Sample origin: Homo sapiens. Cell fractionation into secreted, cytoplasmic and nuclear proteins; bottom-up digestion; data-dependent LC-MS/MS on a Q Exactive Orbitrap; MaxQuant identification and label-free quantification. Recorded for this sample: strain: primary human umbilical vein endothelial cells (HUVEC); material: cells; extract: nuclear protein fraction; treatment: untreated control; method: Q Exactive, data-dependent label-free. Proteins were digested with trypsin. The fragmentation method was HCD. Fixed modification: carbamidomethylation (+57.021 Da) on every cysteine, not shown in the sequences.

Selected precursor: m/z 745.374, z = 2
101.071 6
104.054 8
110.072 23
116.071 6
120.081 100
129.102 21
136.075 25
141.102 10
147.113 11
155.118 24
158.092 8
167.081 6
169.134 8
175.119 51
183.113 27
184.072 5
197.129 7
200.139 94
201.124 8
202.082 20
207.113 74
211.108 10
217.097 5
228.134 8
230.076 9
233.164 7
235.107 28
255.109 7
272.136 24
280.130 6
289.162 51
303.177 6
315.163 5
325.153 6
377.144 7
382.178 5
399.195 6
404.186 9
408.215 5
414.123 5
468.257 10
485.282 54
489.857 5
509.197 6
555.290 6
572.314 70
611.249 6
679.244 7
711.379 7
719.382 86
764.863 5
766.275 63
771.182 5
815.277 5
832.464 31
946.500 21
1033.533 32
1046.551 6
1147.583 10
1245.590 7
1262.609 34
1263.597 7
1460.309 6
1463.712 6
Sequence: NLN(+0.98)NSNLFSPVNR
Estimated probability: 0.90
Also possible: NLNN(+0.98)SNLFSPVNR (confidence 0.05)
Modifications: deamidation on N3
Molecular formula: C63H100N20O22
Monoisotopic mass: 1488.7321 Da
Taxon: Homo sapiens
Observed mass: 1488.733 Da
Order taken from the database: N1-L2, P10-V11
Interpreted peaks (top candidate): 120.081 imm(F), 158.092 y1-NH3, 169.134 int. PV-CO, 175.119 y1, 184.072 int. NS-H2O, 197.129 int. PV, 200.139 a2, 202.082 int. NS, 207.113 int. FS-CO, 211.108 b2-NH3, 217.097 int. FS-H2O, 228.134 b2, 230.076 int. N(+0.98)N, 235.107 int. FS, 272.136 y2-NH3, 289.162 y2, 315.163 a3, 325.153 b3-H2O, 468.257 y4-NH3, 485.282 y4, 555.290 y5-NH3, 572.314 y5, 719.382 y6, 832.464 y7, 946.500 y8, 1033.533 y9, 1147.583 y10, 1245.590 y11-NH3, 1262.609 y11